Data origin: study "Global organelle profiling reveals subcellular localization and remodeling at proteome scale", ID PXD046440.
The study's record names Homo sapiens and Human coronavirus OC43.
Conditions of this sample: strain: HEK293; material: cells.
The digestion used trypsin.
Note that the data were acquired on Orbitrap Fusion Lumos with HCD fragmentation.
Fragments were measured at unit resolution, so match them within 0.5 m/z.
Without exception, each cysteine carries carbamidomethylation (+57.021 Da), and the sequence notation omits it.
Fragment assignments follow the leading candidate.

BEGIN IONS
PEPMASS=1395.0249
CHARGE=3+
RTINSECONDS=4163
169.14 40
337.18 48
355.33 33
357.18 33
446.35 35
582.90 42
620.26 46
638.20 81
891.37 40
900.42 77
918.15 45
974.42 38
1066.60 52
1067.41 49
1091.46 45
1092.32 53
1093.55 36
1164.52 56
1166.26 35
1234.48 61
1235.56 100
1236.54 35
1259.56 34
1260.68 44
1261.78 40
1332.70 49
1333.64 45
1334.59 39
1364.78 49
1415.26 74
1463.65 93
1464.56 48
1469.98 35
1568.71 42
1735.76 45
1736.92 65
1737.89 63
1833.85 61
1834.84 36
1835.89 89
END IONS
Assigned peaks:
| m/z | ion |
|---|---|
| 446.35 | y(4) |
| 900.42 | y(8) |
| 1164.52 | y(10) |
| 582.90 | y(10)++ |
| 1235.56 | y(11) |
| 1332.70 | y(12) |
| 1736.92 | y(16) |
| 1833.85 | y(17) |
| 1735.76 | y(17)-H3PO4 |
| 1835.89 | y(36)-H3PO4++ |
| 1066.60 | y(10)-H3PO4 or b(21)-H2O++ |
| 1259.56 | b(12) or b(25)++ |
| 1236.54 | y(11) iso1 |
| 1333.64 | y(12) iso1 |
| 1737.89 | y(16) iso1 |
| 1834.84 | y(17) iso1 |
Sequence: LTLSSACDGLLQPPVDTQPGVTVPAVSFPAPS[Phospho]PVEESALR
Estimated probability: 85%
Alternatives: none close
Formula: C181H293N46O63PS
Precursor error: -1.6 ppm
Bonds covered: 7 of 39
From protein: WD repeat-containing protein 62 (WDR62, O43379)
Precursor neutral mass: 4182.053 Da